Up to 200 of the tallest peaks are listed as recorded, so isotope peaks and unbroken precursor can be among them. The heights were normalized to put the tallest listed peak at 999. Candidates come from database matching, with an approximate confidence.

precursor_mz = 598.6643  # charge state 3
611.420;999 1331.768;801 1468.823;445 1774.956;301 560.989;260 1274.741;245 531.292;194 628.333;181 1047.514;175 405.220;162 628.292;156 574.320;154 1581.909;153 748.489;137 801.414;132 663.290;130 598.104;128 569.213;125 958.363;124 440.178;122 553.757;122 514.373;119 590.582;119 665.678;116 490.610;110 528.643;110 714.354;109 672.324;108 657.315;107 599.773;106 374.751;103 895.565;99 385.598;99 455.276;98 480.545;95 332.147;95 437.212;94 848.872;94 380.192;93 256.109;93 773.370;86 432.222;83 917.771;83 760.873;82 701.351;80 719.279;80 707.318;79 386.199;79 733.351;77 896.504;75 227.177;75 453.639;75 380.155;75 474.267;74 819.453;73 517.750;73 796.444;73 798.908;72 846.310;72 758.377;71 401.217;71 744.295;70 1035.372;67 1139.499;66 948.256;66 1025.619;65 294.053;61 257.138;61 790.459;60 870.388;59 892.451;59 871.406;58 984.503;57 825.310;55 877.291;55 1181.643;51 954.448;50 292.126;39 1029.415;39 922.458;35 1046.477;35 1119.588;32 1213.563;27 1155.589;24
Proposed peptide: DPIHGHIEFHPLLIR [0.99]
PTMs: none | Error: -1.4 ppm | Share of listed intensity explained: 34% | Backbone bonds with an ion: 9 of 14 | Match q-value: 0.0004 | From protein: Deoxynucleoside triphosphate triphosphohydrolase SAMHD1 (Samhd1, Q60710) | Termini: one end was not made by the enzyme | Order not fixed by the main ion series: D1-P2, I7-E8, L12-R15
Annotation:
ion	m/z
HGH internal	332.147
y6++	374.751
HIE internal	380.192
y4	514.373
y5	611.420
b6	657.315
y6	748.489
y7	895.565
y10	1274.741
y11	1331.768
y12	1468.823
y13	1581.909

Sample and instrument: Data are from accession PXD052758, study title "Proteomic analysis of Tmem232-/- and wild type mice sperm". Species sampled: Mus musculus. Protease used: trypsin. Run on timsTOF Pro. Multiply charged fragments may be listed at their singly charged m/z, since the data were charge-deconvoluted.